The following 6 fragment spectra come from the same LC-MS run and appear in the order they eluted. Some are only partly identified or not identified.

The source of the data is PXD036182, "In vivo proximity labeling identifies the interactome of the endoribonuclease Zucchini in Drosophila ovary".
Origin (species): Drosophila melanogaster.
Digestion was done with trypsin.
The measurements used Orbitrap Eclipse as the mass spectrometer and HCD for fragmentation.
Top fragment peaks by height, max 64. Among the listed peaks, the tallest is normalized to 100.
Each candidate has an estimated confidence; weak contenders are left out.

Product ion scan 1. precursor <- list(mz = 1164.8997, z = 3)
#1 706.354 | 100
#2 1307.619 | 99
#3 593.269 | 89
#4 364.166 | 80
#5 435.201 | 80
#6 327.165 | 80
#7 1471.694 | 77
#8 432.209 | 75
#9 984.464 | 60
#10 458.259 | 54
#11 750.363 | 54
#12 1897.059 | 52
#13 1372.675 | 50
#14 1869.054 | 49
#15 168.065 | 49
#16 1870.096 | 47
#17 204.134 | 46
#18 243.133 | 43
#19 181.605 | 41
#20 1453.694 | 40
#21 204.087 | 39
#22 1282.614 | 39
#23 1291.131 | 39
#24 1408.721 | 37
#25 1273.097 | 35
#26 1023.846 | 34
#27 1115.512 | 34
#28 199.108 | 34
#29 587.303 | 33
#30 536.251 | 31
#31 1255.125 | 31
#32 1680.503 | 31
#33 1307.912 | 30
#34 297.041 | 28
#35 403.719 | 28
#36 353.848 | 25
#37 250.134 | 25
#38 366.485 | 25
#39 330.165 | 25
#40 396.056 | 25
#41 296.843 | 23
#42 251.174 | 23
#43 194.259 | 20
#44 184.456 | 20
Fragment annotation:
- 204.13: y2 +GK
- 364.17: y3 +C[+57.0215]
- 435.20: y4 +A
- 536.25: y5 +T
- 593.27: y6 +G
- 706.35: y7 +L
- 1307.62: y13
- 458.26: b4
- 587.30: b5 +E
- 750.36: b6 +Y
- 984.46: b8 +YA
- 1115.51: b9 +M
- 199.11: b2-NH3
- 327.17: b3-H2O
- 243.13: int. EI
- 330.17: int. SEI
Peptide: KSEIEYYAMLAKTEVQHYSGTNIELGTAC[+57.0215]GK selected as M+1
Confidence: 0.80
Competing matches: KSEIEYYAMLAKTEVQ[+0.9840]HYSGTNIELGTAC[+57.0215]GK (confidence 0.05); something unlisted (confidence 0.15)
The 1 Da shift has two readings: isotope or deamidation.

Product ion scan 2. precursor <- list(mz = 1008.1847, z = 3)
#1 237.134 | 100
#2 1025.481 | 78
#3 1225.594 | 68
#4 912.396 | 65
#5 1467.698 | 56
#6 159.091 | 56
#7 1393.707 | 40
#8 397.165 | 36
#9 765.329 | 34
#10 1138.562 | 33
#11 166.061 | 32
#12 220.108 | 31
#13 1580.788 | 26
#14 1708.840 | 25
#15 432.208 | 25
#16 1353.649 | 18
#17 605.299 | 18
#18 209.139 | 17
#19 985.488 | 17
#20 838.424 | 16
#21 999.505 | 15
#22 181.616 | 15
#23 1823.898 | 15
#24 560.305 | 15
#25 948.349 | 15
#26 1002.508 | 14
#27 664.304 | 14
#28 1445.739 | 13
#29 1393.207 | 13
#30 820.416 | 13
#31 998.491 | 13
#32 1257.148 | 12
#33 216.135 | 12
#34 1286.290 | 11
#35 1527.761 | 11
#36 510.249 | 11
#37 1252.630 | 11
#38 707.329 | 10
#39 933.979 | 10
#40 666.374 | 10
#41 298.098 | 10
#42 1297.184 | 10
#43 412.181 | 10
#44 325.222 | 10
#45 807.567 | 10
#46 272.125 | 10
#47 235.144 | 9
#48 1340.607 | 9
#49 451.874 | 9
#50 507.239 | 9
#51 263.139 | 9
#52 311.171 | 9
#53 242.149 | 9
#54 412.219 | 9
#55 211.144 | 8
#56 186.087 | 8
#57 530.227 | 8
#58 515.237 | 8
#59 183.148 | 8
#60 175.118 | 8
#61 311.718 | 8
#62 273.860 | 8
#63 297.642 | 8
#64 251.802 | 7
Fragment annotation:
- 175.12: y1 +R
- 605.30: y5
- 765.33: y6 +C[+57.0215]
- 912.40: y7 +F
- 1025.48: y8 +I
- 1138.56: y9 +I
- 1225.59: y10 +S
- 1353.65: y11 +Q
- 1467.70: y12 +N
- 1580.79: y13 +I
- 1708.84: y14 +Q
- 1393.21: y23^2
- 237.13: b2 +VH
- 397.17: b3 +C[+57.0215]
- 510.25: b4 +L
- 838.42: b7 +NTL
- 985.49: b8 +F
- 707.33: b6-H2O
- 820.42: b7-H2O
- 933.98: b16-NH3^2
- 1257.15: b21-H2O^2
- 209.14: a2
- 216.14: int. SK
- 242.15: int. LQ
- 298.10: int. HC[+57.0215]
- 1393.71: y23^2 13C
Peptide: VHC[+57.0215]LNTLFSKLQINQSIIFC[+57.0215]NSTQR selected as M+1
Confidence: 0.99
Explained intensity: 60%
Bonds covered: 16 of 24
Taxon: Drosophila melanogaster

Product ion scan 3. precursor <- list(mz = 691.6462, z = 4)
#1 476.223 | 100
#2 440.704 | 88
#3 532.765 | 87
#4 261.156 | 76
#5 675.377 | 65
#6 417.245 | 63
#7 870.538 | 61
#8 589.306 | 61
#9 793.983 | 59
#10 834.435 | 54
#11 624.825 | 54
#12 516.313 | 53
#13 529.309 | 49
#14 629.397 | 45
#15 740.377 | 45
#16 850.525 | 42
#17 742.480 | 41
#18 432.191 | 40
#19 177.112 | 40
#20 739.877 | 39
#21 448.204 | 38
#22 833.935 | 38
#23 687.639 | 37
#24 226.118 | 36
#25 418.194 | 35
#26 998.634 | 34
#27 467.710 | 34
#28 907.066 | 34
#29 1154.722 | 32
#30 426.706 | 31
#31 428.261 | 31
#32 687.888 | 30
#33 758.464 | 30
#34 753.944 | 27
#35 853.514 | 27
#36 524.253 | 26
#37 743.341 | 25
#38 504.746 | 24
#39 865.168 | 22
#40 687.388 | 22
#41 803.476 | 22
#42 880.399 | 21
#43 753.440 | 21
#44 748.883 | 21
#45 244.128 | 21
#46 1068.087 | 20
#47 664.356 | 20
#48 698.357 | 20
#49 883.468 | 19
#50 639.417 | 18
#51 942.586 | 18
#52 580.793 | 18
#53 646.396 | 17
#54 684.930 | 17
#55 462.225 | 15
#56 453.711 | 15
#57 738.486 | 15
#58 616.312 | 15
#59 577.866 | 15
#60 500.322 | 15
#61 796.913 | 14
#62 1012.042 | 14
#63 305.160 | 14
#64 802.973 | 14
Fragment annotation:
- 261.16: y2 +NK
- 417.25: y4 +GV
- 516.31: y5 +V
- 629.40: y6 +I
- 742.48: y7 +L
- 870.54: y8 +Q
- 998.63: y9 +K
- 1154.72: y11 +GV
- 577.87: y11^2
- 684.93: y13^2 +TL
- 758.46: y14^2 +F
- 793.98: y15^2 +A
- 850.53: y16^2 +L
- 907.07: y17^2 +L
- 942.59: y18^2 +A
- 743.34: b6
- 880.40: b7 +H
- 440.70: b7^2
- 476.22: b8^2 +A
- 532.77: b9^2 +L
- 589.31: b10^2 +L
- 624.83: b11^2 +A
- 698.36: b12^2 +F
- 748.88: b13^2 +T
- 833.94: b15^2 +LG
- 883.47: b16^2 +V
- 1068.09: b19^2 +KQL
- 244.13: y2-NH3
- 853.51: y8-NH3
- 432.19: b7-NH3^2
- 467.71: b8-NH3^2
- 524.25: b9-NH3^2
- 580.79: b10-NH3^2
- 616.31: b11-NH3^2
- 739.88: b13-H2O^2
- 796.91: b14-NH3^2
- 687.39: precursor-NH3^4
- 687.64: precursor-NH3^4 13C
- 687.89: precursor-NH3^4 13C2
- 740.38: b13-H2O^2 13C
- 834.44: b15^2 13C
Peptide: [+57.0215]-NGQTREHALLAFTLGVKQLIVGVNK
Confidence: 0.40
Competing matches: NGQTREH[+57.0215]ALLAFTLGVKQLIVGVNK (confidence 0.05); NGQTRE[+57.0215]HALLAFTLGVKQLIVGVNK (confidence 0.05); something unlisted (confidence 0.50)
The site of the modification is ambiguous.

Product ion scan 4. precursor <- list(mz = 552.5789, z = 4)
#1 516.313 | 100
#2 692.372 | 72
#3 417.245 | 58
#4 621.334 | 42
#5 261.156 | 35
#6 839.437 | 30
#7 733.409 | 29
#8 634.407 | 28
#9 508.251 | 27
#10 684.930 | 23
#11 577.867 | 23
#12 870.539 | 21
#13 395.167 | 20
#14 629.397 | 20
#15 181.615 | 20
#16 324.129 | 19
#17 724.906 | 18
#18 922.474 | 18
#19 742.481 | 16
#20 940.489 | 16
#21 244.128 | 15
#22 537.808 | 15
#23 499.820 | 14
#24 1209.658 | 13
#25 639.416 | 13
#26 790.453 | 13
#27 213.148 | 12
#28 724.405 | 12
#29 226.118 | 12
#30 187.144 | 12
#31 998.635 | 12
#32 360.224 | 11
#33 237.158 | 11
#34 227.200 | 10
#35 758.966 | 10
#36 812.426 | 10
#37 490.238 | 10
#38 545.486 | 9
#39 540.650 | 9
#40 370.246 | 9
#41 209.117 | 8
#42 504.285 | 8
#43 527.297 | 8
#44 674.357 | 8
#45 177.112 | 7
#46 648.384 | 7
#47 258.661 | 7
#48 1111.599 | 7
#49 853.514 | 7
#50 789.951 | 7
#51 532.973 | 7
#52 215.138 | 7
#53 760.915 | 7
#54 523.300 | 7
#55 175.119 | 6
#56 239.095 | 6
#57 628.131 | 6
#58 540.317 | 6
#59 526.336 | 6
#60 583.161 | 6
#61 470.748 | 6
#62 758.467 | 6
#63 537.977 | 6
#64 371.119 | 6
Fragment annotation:
- 261.16: y2 +NK
- 360.22: y3 +V
- 417.25: y4 +G
- 516.31: y5 +V
- 258.66: y5^2
- 629.40: y6 +I
- 742.48: y7 +L
- 870.54: y8 +Q
- 998.64: y9 +K
- 499.82: y9^2
- 577.87: y11^2 +GV
- 634.41: y12^2 +L
- 684.93: y13^2 +T
- 758.47: y14^2 +F
- 324.13: b2 +[+57.0215]-EH
- 395.17: b3 +A
- 508.25: b4 +L
- 621.33: b5 +L
- 692.37: b6 +A
- 839.44: b7 +F
- 940.49: b8 +T
- 470.75: b8^2
- 1209.66: b11 +LGV
- 733.41: b13^2 +KQ
- 789.95: b14^2 +L
- 244.13: y2-NH3
- 853.51: y8-NH3
- 490.24: b4-H2O
- 674.36: b6-H2O
- 922.47: b8-H2O
- 724.41: b13-H2O^2
- 724.91: b13-NH3^2
- 187.14: int. TL-CO
- 215.14: int. TL
- 370.25: int. KQL
- 758.97: y14^2 13C
- 790.45: b14^2 13C
Peptide: [+57.0215]-EHALLAFTLGVKQLIVGVNK
Confidence: 0.45
Competing matches: EH[+57.0215]ALLAFTLGVKQLIVGVNK (confidence 0.25); something unlisted (confidence 0.30)
The site of the modification is ambiguous.

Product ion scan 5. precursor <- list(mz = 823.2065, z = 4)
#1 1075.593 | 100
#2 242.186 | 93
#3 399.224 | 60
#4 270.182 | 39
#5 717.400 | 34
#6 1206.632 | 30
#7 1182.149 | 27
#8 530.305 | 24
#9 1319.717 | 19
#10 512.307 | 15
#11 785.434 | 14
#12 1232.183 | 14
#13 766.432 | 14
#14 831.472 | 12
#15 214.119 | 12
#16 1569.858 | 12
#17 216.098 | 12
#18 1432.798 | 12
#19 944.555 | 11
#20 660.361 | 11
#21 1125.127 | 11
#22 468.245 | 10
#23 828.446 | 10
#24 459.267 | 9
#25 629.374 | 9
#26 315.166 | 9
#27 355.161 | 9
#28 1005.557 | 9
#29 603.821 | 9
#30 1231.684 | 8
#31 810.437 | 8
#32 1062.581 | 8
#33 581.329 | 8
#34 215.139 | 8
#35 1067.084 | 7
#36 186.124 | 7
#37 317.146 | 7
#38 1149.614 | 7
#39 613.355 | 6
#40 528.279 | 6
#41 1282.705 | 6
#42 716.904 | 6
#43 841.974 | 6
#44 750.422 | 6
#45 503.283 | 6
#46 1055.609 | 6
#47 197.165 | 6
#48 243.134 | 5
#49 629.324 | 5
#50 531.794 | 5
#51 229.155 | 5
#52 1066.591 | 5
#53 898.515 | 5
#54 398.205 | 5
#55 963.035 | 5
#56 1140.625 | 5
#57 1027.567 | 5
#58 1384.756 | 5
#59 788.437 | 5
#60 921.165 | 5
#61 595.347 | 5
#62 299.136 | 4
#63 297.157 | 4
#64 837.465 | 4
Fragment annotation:
- 459.27: y5
- 530.31: y6 +A
- 629.37: y7 +V
- 766.43: y8 +H
- 837.47: y9 +A
- 1005.56: y11 +PA
- 503.28: y11^2
- 1062.58: y12 +G
- 531.79: y12^2
- 1149.61: y13 +S
- 1206.63: y14 +G
- 603.82: y14^2
- 1319.72: y15 +I
- 660.36: y15^2
- 1432.80: y16 +L
- 716.90: y16^2
- 1569.86: y17 +H
- 785.43: y17^2
- 841.97: y18^2 +I
- 898.52: y19^2 +I
- 963.04: y20^2 +E
- 1075.59: y22^2 +PQ
- 717.40: y22^3
- 1125.13: y23^2 +V
- 750.42: y23^3
- 1182.15: y24^2 +N
- 788.44: y24^3
- 1231.68: y25^2 +V
- 270.18: b2 +[+57.0215]-LV
- 399.22: b3 +E
- 512.31: b4 +L
- 613.36: b5 +T
- 828.45: b7 +NT
- 1140.63: b10 +VNV
- 1066.59: y22-H2O^2
- 1067.08: y22-NH3^2
- 595.35: b5-H2O
- 810.44: b7-H2O
- 242.19: a2
- 186.12: int. VN-CO
- 214.12: int. VN
- 215.14: int. LT
- 216.10: int. TN
- 243.13: int. EL
- 297.16: int. GPAA
- 299.14: int. GSGP
- 315.17: int. NTV
- 317.15: int. TNT
- 355.16: int. PQE
- 468.25: int. PQEI
- 581.33: int. PQEII
- 1232.18: y25^2 13C
Peptide: [+57.0215]-LVELTNTVNVPQEIIHLIGSGPAAHVAGVAGR
Confidence: 0.70
Competing matches: something unlisted (confidence 0.30)

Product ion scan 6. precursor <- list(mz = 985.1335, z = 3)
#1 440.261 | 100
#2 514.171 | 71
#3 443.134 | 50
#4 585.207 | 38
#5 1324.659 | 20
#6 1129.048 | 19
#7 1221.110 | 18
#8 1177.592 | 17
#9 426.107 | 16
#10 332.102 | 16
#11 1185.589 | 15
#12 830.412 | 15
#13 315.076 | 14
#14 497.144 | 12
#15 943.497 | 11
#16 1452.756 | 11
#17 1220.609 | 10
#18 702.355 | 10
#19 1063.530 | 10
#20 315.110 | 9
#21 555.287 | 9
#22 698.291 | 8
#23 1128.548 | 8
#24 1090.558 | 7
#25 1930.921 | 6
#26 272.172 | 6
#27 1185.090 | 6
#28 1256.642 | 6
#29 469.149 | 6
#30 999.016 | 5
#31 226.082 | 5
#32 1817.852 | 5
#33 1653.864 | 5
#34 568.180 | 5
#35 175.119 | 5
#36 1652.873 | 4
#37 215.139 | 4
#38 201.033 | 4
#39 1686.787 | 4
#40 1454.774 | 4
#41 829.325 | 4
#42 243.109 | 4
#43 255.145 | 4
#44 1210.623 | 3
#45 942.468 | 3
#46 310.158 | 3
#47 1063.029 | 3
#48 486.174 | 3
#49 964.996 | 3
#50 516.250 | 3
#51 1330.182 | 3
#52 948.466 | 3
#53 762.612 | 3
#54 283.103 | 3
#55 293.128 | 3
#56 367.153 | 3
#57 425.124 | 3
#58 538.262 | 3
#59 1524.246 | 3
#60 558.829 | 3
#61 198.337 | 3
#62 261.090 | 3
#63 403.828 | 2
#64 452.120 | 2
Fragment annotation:
- 175.12: y1 +R
- 272.17: y2 +P
- 440.26: y4 +PA
- 555.29: y5 +D
- 702.36: y6 +F
- 830.41: y7 +Q
- 943.50: y8 +L
- 1090.56: y9 +F
- 1177.59: y10 +S
- 1324.66: y11 +F
- 1452.76: y12 +K
- 1652.87: y14 +SL
- 1063.03: y18^2
- 1128.55: y19^2 +M
- 1185.09: y20^2 +L
- 1220.61: y21^2 +A
- 201.03: b2 +C[+39.9949]G
- 315.08: b3 +N
- 443.13: b4 +Q
- 514.17: b5 +A
- 585.21: b6 +A
- 698.29: b7 +L
- 829.33: b8 +M
- 255.15: y2-NH3
- 538.26: y5-NH3
- 425.12: b4-H2O
- 426.11: b4-NH3
- 497.14: b5-NH3
- 568.18: b6-NH3
- 486.17: a5
- 243.11: int. NQ
- 261.09: int. ME
- 1129.05: y19^2 13C
- 1185.59: y20^2 13C
- 1221.11: y21^2 13C
- 1653.86: y14 13C
Peptide: C[+39.9949]GNQAALMELDDSLKFSFLQFDPAPR
Confidence: 0.75
Competing matches: something unlisted (confidence 0.25)